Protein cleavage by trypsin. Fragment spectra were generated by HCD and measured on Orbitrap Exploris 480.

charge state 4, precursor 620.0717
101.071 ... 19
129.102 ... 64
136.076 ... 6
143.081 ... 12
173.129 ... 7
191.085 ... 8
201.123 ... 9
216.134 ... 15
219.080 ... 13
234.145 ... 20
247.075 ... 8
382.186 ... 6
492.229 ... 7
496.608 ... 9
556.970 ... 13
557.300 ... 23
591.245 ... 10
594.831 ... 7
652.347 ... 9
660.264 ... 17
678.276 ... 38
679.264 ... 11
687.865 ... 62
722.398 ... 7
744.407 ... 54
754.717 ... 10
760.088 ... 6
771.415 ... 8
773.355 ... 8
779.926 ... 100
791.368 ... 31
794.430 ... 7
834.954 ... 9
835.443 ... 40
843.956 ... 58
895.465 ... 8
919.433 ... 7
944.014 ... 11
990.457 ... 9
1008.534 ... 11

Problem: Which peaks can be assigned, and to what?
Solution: 234.145 -> y2, 492.229 -> y4, 594.831 -> y10^2, 652.347 -> y11^2, 687.865 -> y12^2, 744.407 -> y13^2, 496.608 -> y13^3, 779.926 -> y14^2, 944.014 -> y17^2, 1008.534 -> y18^2, 754.717 -> y20^3, 216.134 -> b2, 591.245 -> b5, 678.276 -> b6, 791.368 -> b7, 990.457 -> b9, 129.102 -> y1-H2O, 771.415 -> y14-NH3^2, 660.264 -> b6-H2O, 773.355 -> b7-H2O, 173.129 -> int SI-CO, 201.123 -> int SI, 219.080 -> int DM-CO, 247.075 -> int DM, 101.071 -> imm(Q)

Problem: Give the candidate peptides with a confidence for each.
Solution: SKDMESIQAIADRIKGLEEESK (high)

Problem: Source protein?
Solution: Uncharacterized protein (Amuc_1229, B2URG9), residues 112 to 133.

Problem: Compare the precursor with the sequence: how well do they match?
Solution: With a calculated m/z of 620.0693, the error comes to +3.9 ppm.

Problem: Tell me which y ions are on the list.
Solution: y2, y4, y10, y11, y12, y13, y14, y17, y18 and y20.